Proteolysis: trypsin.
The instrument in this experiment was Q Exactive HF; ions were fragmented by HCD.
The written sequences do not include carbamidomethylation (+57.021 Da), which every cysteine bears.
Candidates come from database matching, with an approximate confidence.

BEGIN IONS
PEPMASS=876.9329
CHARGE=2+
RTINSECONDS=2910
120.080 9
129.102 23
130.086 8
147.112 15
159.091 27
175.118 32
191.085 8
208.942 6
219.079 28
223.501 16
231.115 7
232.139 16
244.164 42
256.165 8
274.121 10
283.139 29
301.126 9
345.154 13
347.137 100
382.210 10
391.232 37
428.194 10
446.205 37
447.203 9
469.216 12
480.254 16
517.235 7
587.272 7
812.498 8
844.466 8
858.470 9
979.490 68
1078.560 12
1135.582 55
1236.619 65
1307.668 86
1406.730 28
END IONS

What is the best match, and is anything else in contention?
#1 M[Oxidation]AQVATGVGSNQITFGR 99%

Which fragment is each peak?
120.080 (Imm-F), 175.118 (y(1)), 191.085 (a(2)), 219.079 (b(2)), 232.139 (y(2)), 283.139 (b(3)-CH4SO), 347.137 (b(3)), 382.210 (b(4)-CH4SO), 428.194 (b(4)-H2O), 446.205 (b(4)), 480.254 (y(4)), 979.490 (y(9)), 1078.560 (y(10)), 1135.582 (y(11)), 1236.619 (y(12)), 1307.668 (y(13)), 1406.730 (y(14))

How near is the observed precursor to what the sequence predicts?
The m/z should be 876.9385 in theory, so the error is -6.4 ppm.

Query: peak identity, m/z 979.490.
m/z 979.490 corresponds to y(9), i.e. the last 9 residues (GSNQITFGR), charge 1+.